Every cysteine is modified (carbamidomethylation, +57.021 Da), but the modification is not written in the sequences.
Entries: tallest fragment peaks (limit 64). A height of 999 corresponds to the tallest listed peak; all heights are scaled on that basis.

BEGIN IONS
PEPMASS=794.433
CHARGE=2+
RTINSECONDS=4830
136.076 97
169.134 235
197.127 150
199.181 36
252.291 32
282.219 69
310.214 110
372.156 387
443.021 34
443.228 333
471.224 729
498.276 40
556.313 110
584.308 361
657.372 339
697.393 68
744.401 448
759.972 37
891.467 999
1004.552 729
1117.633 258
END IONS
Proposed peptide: (pyro)-QYPVIIFSPGLGASR
ID confidence: 90%
Chemical formula: C75H114N18O20
Calculated mass: 1586.8457 Da
Matched intensity: 96%
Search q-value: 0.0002
Precursor neutral mass: 1586.851 Da
Residues the ladder does not order: Q1-P3, P9-R15
Peaks accounted for:
136.076,Imm-Y
169.134,PV-CO internal
197.127,PV internal
310.214,PVI internal
372.156,b3
443.228,a4
471.224,b4
556.313,a5
584.308,b5
657.372,y7
697.393,b6
744.401,y8
891.467,y9
1004.552,y10
1117.633,y11

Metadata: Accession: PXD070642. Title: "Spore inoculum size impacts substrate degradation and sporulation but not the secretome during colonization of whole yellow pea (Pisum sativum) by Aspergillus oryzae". Species listed for the study: Lathyrus oleraceus and Aspergillus oryzae RIB40. The sample: material: aqueous extract of colonized pea; time: 7 days; medium: whole yellow pea (solid-state fermentation). Peptides were generated by digestion with trypsin. Data acquired on Orbitrap Exploris 480.